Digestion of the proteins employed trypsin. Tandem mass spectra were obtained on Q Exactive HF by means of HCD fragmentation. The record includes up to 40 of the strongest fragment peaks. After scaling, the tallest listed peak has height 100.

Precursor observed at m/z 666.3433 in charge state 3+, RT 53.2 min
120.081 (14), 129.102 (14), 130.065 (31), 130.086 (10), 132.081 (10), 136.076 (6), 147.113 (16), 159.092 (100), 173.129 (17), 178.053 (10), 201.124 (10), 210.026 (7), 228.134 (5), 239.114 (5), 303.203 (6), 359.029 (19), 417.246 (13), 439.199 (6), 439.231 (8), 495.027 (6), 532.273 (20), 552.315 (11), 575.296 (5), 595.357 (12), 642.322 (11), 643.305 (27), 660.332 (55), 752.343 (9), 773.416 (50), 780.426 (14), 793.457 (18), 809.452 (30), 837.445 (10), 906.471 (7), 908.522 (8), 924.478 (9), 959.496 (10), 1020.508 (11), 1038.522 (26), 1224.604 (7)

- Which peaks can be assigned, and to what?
  imm W: 159.09
y(6)+: 660.33
y(7)+: 773.42
a(8)+: 809.45
y(6)-NH3+: 643.31
b(10)+: 1038.52
y(5)+: 532.27
a(2)+: 173.13
y(1)+: 147.11
b(7)+: 780.43
y(1)-H2O+: 129.10
y(4)+: 417.25
b(10)-H2O+: 1020.51
b(5)+: 552.32
y(6)-H2O+: 642.32
b(8)+: 837.45
b(2)+: 201.12
y(1)-NH3+: 130.09
y(8)+: 959.50
b(9)+: 924.48
b(4)+: 439.23
b(11)+: 1224.60
b(9)-H2O+: 906.47
y(3)+: 303.20
internal TH: 239.11

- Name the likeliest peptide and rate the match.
  SLTHLDLGSNWLQDNGVK
Est. probability: 99%
Runners-up: none